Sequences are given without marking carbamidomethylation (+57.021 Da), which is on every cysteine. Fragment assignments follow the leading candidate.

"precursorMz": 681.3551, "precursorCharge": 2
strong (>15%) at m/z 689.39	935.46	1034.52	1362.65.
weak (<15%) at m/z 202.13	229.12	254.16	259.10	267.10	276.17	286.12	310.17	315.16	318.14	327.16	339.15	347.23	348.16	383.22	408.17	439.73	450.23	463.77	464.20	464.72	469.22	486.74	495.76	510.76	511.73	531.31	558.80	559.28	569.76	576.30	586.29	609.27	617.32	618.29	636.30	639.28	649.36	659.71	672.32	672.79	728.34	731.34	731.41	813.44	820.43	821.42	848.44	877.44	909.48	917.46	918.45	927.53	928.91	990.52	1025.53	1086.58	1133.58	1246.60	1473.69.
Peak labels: 576.30 [y5]; 689.39 [y6 +L]; 820.43 [y7 +M]; 935.46 [y8 +N[Deamidated]]; 1034.52 [y9 +V]; 1133.58 [y10 +V]; 229.12 [b2 +EV]; 559.28 [y5-NH3]; 917.46 [y8-H2O]; 918.45 [y8-NH3]; 310.17 [b3-H2O]; 315.16 [internal-LNS]
What it could be: {"EVVVN[Deamidated]MLNSLSR": "99%"}
Modified residues: deamidation on N5
Precursor error: -4.7 ppm
Bonds covered: 6 of 11
Taxon: Mus musculus
Measured neutral mass: 1360.696 Da
Order not shown by the fragments: E1-V2, N8-R12

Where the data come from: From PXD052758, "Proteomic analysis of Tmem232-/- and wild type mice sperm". Species of origin: Mus musculus. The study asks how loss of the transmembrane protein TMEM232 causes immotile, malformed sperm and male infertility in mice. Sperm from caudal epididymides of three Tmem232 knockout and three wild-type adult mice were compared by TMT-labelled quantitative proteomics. Sample conditions: material: sperm from caudal epididymis; time: 8 weeks old; multiplexed genotypes: Tmem232 knockout and wild type. The protease used was trypsin. Instrument for these spectra: timsTOF Pro. The software merged each recognised isotope cluster into one peak at charge 1.